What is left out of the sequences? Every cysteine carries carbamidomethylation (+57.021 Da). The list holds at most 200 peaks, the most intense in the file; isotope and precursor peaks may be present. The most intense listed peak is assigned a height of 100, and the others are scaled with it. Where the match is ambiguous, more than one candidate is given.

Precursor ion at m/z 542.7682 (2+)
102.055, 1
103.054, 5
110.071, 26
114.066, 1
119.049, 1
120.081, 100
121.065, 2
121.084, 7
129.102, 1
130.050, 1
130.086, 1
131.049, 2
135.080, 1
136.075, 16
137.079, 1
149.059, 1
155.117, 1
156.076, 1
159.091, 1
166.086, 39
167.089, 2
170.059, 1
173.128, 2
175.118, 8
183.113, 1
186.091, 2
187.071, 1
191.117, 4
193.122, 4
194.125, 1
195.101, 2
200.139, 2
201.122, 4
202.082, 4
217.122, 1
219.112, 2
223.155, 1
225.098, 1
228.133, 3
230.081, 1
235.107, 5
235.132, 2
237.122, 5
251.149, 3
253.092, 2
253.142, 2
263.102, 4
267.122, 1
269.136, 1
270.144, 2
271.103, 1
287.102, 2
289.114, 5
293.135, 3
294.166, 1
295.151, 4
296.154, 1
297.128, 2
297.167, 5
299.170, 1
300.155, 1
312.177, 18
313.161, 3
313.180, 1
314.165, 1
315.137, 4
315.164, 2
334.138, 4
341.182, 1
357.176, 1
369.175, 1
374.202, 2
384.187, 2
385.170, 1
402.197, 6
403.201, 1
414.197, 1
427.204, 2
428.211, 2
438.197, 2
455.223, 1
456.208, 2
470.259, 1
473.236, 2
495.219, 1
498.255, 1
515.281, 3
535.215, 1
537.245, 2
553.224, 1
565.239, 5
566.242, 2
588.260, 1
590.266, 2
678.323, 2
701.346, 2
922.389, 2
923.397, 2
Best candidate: ISSNLADFAF
Confidence: 99%
Formula: C50H73N11O16
Calculated mass: 1083.5237 Da
Explained intensity: 54%
Bonds covered: 6 of 9
Observed mass: 1083.522 Da
Order not fixed by the main ion series: I1-S2, S3-N4, A6-D7
Matched peaks:
imm(F): 120.081
y1: 166.086
imm(F) iso1: 121.084
b4: 402.197
y2: 237.122
DF-CO internal: 235.107
SSN internal: 289.114
SN internal: 202.082
ADF internal: 334.138
DF internal: 263.102
b2: 201.122
NL internal: 228.133
b5: 515.281
y1 iso1: 167.089
y2-H2O: 219.112
SNL internal: 315.164
y3: 384.187
NL-CO internal: 200.139
b7: 701.346
a2: 173.128
a4: 374.202
b3-H2O: 270.144
LAD internal: 300.155
SSN-H2O internal: 271.103
b2-H2O: 183.113
AD internal: 187.071
b4-NH3: 385.170
b4 iso1: 403.201
NLA internal: 299.170
NLAD internal: 414.197
b5-NH3: 498.255

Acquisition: Sampled organism(s): Rattus norvegicus. Sample details: method: nanoLC-MS/MS, data-dependent acquisition, label-free. For digestion, trypsin was used.